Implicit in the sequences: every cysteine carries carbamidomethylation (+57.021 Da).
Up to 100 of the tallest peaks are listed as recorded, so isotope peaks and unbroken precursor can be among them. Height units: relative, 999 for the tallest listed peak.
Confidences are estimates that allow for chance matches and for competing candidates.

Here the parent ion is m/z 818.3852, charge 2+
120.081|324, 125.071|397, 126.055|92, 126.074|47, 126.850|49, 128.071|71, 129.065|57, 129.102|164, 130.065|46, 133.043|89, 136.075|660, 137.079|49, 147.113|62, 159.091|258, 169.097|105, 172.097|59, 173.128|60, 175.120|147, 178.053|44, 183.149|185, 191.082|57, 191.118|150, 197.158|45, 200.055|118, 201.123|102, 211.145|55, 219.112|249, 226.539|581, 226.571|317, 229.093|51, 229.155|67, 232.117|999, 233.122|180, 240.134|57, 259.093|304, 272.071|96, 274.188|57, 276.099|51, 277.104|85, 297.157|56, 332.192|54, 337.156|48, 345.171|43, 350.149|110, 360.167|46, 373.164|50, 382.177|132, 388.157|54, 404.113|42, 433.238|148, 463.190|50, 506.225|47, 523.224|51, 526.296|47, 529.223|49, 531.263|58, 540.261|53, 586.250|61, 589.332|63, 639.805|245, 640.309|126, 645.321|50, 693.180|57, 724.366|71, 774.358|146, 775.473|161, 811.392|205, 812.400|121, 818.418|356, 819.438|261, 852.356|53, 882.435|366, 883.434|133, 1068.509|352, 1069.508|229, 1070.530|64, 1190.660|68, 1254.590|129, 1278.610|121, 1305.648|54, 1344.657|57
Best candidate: FAYWWASYQTGQK
Estimated probability: 99%
Other contenders: none
Modifications: none; Molecular formula: C80H102N18O20; Precursor mass error: +2.5 ppm; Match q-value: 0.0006; Protein: Carbohydrate ABC transporter substrate-binding protein, CUT1 family (Ferpe_1239, H9UCT4); Protein positions: 328-340; Taxon: Fervidobacterium pennivorans
Fragment annotation:
m/z 147.113: y1
m/z 332.192: y3
m/z 433.238: y4
m/z 724.366: y6
m/z 811.392: y7
m/z 882.435: y8
m/z 1068.509: y9
m/z 1254.590: y10
m/z 219.112: b2
m/z 382.177: b3
m/z 129.102: y1-H2O
m/z 191.118: a2
m/z 120.081: imm. F
m/z 136.075: imm. Y
m/z 159.091: imm. W
m/z 137.079: imm. Y iso1
m/z 812.400: y7 iso1
m/z 883.434: y8 iso1
m/z 1069.508: y9 iso1

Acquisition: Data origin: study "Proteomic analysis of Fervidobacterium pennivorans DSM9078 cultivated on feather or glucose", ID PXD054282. The sample comes from Fervidobacterium pennivorans DSM 9078. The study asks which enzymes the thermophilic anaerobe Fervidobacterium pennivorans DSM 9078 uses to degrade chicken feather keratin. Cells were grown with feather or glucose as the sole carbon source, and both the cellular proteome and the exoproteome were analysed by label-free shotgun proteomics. Experimental condition: strain: DSM 9078; genome: CP003260. Proteins were subjected to digestion with trypsin. Measured on Orbitrap Exploris 480.